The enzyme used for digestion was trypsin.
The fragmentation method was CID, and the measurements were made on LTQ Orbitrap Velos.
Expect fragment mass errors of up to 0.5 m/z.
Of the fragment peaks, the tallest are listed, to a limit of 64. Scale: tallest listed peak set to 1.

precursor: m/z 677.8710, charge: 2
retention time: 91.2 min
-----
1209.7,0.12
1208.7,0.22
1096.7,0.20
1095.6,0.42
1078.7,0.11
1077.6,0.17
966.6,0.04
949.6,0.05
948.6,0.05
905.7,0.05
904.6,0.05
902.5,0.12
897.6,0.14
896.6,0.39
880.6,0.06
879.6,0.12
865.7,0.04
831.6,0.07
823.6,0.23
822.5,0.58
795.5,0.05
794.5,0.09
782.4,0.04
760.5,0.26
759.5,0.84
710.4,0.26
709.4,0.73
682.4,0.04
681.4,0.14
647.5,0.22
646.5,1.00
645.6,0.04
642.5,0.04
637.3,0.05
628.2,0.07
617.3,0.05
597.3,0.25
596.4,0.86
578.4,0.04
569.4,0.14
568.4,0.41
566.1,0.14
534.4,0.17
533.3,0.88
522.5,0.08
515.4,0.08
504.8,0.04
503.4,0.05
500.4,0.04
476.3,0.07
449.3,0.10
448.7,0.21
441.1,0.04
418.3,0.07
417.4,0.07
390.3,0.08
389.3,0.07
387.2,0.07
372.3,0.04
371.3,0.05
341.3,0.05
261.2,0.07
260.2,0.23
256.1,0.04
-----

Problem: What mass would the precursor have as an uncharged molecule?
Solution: 1353.727 Da, i.e. (m/z − 1.00728) × 2.

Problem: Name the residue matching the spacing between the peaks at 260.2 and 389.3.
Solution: The two peaks differ by 129.1; this matches glutamate (E), residue mass 129.0.

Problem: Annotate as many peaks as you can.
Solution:
ion	m/z
y2 +LK	260.2
y3 +E	389.3
y4 +S	476.3
y5 +G	533.3
y6 +I	646.5
y7 +L	759.5
y8 +H	896.6
y8++	448.7
y9++ +F	522.5
y10++ +S	566.1
b5	596.4
b6 +L	709.4
b7 +I	822.5
b8 +G	879.6
b9 +S	966.6
b10 +E	1095.6
b11 +L	1208.7
y5-H2O	515.4
b5-H2O	578.4
b9-H2O	948.6
b9-NH3	949.6
b10-H2O	1077.6
a5	568.4
a6	681.4
a7	794.5
y5 isotope	534.4
b5 isotope	597.3
y6 isotope	647.5
b6 isotope	710.4
y7 isotope	760.5
b7 isotope	823.6
b8 isotope	880.6
y8 isotope	897.6
b10-H2O isotope	1078.7
b10 isotope	1096.7
b11 isotope	1209.7

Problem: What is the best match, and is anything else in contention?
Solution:
#1 (pyro)-QLSFHLIGSELK | very high